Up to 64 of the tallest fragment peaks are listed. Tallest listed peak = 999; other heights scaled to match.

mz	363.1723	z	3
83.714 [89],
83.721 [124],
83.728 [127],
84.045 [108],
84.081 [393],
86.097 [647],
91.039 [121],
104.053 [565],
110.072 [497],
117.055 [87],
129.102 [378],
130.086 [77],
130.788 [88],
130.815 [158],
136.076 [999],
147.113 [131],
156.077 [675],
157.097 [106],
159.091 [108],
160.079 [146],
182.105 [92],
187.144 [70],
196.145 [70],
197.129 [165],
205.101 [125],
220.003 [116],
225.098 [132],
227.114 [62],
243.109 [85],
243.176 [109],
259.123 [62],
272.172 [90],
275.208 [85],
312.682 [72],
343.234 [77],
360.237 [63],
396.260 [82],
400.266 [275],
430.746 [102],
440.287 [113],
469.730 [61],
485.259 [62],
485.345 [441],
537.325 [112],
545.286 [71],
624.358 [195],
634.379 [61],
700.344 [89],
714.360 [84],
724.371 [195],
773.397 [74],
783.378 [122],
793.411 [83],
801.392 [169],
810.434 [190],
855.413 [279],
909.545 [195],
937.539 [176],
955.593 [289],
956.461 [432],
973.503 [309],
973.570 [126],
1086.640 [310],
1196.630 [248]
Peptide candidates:
* MTMDRPLSH: 99%
Mods: none
Elemental formula: C44H74N14O14S2
Precursor error: +0.0 ppm
Share of listed intensity explained: 31%
Bonds covered: 5 of 8
Protein match: Insulin receptor substrate 2 (IRS2, Q9Y4H2)
Protein positions: 543-551
Observed mass: 1086.495 Da
Order taken from the database: D4-L7
Peak assignments: y1 (156.077) | Imm-L/I (86.097) | Imm-M (104.053) | Imm-H (110.072) | y8 (956.461) | y7 (855.413) | y6 (724.371) | y2-H2O (225.098) | a2 (205.101) | y2 (243.109) | y8-H2O^2 (469.730)

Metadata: The sample under study is from Homo sapiens. Sample details: material: lung tumor tissue; clinical group: non-small cell lung carcinoma; extract: MHC class I immunoprecipitation (W6/32), eluted peptides. Was there a digestion step? No, the peptides were measured without protease treatment. Measured on orbitrap.